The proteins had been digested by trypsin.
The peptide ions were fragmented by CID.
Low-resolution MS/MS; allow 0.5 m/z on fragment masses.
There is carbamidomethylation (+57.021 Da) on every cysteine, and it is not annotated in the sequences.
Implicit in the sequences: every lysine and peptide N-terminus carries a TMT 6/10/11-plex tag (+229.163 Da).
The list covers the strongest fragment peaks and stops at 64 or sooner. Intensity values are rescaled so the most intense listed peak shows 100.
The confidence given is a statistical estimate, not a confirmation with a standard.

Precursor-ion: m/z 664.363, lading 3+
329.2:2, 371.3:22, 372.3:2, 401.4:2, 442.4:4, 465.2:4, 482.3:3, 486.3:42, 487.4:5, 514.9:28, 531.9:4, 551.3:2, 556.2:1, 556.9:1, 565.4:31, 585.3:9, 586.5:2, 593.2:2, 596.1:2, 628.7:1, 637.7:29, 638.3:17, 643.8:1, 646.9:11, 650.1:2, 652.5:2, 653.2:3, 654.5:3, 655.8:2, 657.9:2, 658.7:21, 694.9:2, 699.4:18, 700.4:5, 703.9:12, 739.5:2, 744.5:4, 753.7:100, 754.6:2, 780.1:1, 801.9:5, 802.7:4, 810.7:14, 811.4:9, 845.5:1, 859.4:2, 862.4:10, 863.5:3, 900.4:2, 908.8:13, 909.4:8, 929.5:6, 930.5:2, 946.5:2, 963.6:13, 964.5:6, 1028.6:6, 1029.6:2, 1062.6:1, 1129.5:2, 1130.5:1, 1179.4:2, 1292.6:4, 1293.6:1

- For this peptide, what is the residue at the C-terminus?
  Arginine, symbol R.

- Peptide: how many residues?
  Length: 15 residues.

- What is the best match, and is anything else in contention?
  VLPDFQVTYNVDPVR (prob. 99%)

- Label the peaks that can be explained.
  y3+ at 371.3; y4+ at 486.3; y5+ at 585.3; y6+ at 699.4; y7+ at 862.4; y8+ at 963.6; y8++ at 482.3; y9+ at 1062.6; y9++ at 531.9; b1+ at 329.2; b2+ at 442.4; b4+ at 654.5; b6+ at 929.5; b7+ at 1028.6; b7++ at 514.9; b8++ at 565.4; b9+ at 1292.6; b9++ at 646.9; b10++ at 703.9; b11++ at 753.7; b12++ at 810.7; b14++ at 908.8; y8-NH3+ at 946.5; b10-H2O++ at 694.9; b11-H2O++ at 744.5; b9-H2O++ or b9-NH3++ at 638.3; precursor-H2O+++ at 658.7; y3+ M+1 at 372.3; y4+ M+1 at 487.4; y5+ M+1 at 586.5; y6+ M+1 at 700.4; y7+ M+1 at 863.5; b6+ M+1 at 930.5; y8+ M+1 at 964.5; b7+ M+1 at 1029.6; b9+ M+1 at 1293.6

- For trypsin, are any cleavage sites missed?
  No missed sites.

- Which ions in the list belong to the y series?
  y3, y4, y5, y6, y7, y8 and y9.

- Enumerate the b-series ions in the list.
  b1, b2, b4, b6, b7, b8, b9, b10, b11, b12 and b14.

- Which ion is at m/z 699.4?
  m/z 699.4, ion y6+, the last 6 residues (NVDPVR), charge 1+.